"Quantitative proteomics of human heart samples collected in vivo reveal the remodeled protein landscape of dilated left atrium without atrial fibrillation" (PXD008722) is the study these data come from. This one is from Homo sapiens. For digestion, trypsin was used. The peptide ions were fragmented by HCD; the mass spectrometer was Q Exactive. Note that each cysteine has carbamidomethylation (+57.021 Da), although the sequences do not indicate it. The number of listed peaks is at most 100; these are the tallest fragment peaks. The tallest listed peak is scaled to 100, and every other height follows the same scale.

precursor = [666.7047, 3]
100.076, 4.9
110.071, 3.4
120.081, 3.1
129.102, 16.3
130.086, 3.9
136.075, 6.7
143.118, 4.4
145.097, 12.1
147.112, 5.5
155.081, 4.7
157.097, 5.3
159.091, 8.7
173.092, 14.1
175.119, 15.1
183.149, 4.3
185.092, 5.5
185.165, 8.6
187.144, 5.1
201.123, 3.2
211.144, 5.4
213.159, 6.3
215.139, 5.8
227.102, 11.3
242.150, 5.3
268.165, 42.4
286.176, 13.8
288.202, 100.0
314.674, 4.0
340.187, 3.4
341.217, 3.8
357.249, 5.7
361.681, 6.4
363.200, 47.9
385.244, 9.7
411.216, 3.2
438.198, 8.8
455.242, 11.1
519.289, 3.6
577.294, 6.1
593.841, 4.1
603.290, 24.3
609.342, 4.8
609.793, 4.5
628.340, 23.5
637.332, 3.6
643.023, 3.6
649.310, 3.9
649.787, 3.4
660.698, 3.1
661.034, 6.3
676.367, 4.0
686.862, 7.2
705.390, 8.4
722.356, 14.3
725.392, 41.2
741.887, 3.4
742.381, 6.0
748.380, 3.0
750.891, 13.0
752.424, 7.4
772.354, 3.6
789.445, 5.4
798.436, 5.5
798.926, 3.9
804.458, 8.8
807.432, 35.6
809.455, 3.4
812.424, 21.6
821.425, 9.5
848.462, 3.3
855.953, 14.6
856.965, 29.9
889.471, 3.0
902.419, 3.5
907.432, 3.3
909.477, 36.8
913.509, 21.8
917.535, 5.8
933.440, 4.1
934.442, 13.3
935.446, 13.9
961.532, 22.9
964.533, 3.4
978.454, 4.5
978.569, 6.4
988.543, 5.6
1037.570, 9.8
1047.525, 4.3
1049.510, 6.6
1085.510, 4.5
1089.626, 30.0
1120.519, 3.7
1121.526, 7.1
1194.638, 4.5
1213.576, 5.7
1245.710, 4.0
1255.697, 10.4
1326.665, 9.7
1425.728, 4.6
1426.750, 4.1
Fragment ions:
175.119,y(1)
288.202,y(2)
628.340,y(5)
314.674,y(5)++
725.392,y(6)
363.200,y(6)++
812.424,y(7)
909.477,y(8)
455.242,y(8)++
1037.570,y(9)
519.289,y(9)++
637.332,y(11)++
686.862,y(12)++
750.891,y(13)++
807.432,y(14)++
856.965,y(15)++
913.509,y(16)++
609.342,y(16)+++
643.023,y(17)+++
173.092,b(2)
286.176,b(3)
385.244,b(4)
961.532,b(9)
1089.626,b(10)
593.841,b(11)++
798.436,b(15)++
855.953,b(16)++
741.887,y(13)-H2O++
742.381,y(13)-NH3++
798.926,y(14)-NH3++
848.462,y(15)-NH3++
155.081,b(2)-H2O
268.165,b(3)-H2O
1255.697,b(12)-H2O
145.097,a(2)
357.249,a(4)
660.698,prec-H2O+++
157.097,int. PS-CO
185.092,int. PS
185.165,int. LV-CO
187.144,int. TL-CO
213.159,int. LV
215.139,int. TL
242.150,int. LQ
341.217,int. VLQ
438.198,int. PPQD
661.034,prec-H2O+++ isotope
Peptide candidates:
#1 ATLVLQVVDKPSPPQDLR with a sodium ion in place of a proton (+21.982 Da) (unlocalised) (0.90)
From protein: Myosin-binding protein C, cardiac-type (MYBPC3, Q14896)
Location: 1056-1073
Species: Homo sapiens
Precursor neutral mass: 1997.092 Da